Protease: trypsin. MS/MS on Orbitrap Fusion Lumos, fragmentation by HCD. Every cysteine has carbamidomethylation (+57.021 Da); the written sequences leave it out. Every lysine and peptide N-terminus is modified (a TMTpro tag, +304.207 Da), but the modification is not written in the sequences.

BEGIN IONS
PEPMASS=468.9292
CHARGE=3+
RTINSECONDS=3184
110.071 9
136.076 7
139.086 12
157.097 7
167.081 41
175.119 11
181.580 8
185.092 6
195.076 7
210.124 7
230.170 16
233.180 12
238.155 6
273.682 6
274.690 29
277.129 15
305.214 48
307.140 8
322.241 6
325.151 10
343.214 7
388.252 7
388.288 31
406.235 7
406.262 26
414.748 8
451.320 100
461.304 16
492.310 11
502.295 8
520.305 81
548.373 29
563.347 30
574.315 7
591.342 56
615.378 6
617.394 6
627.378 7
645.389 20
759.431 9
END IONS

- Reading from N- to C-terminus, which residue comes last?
  Lysine, i.e. K.

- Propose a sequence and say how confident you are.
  {"TNAVS[+79.9663]PK": "very strong"}

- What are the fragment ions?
  y2^2+ = 274.69; whole tag = 305.21; b1 = 406.26; y1 = 451.32; a2 = 492.31; b2-H2O = 502.30; b2 = 520.31; y2 = 548.37; a3 = 563.35; b3-NH3 = 574.32; b3 = 591.34; y3-H3PO4 = 617.39; b5-H3PO4 = 759.43